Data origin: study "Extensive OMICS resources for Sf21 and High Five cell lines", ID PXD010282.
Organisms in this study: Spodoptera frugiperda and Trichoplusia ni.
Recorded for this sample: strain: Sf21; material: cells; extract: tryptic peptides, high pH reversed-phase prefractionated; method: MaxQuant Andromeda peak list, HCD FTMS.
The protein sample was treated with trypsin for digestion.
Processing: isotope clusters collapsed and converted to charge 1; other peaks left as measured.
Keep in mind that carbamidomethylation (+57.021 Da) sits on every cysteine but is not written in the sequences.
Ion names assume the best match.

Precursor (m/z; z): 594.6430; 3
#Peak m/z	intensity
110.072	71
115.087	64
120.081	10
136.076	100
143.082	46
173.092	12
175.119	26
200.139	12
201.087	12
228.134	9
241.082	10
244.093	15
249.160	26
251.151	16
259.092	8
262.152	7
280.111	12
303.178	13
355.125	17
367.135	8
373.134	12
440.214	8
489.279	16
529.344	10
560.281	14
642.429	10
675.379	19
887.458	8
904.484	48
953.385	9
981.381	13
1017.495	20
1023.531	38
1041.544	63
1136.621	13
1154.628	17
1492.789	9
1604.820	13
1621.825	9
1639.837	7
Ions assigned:
110.072	imm. H
115.087	a2
143.082	b2
173.092	internal AE-CO
175.119	y1
200.139	internal NI-CO
201.087	internal AE
228.134	internal NI
241.082	internal EE-H2O
244.093	internal EN
251.151	internal LH
259.092	internal EE
262.152	y2
355.125	internal EEN-H2O
373.134	internal EEN
489.279	y4
675.379	y6
887.458	y8-NH3
904.484	y8
1023.531	y9-H2O
1041.544	y9
1136.621	y10-H2O
1154.628	y10
1492.789	y13-H2O
1621.825	y14-H2O
1639.837	y14
Putative peptide: AAEENILHTQSVNISR
Match probability: 99%
Mods: none | Calculated mass: 1780.9068 Da | Precursor error: +0.2 ppm | Explained intensity: 69% | Backbone bonds with an ion: 8 of 15 | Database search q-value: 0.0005 | Order taken from the database: E3-I6, T9-Q10, S11-V12, N13-I14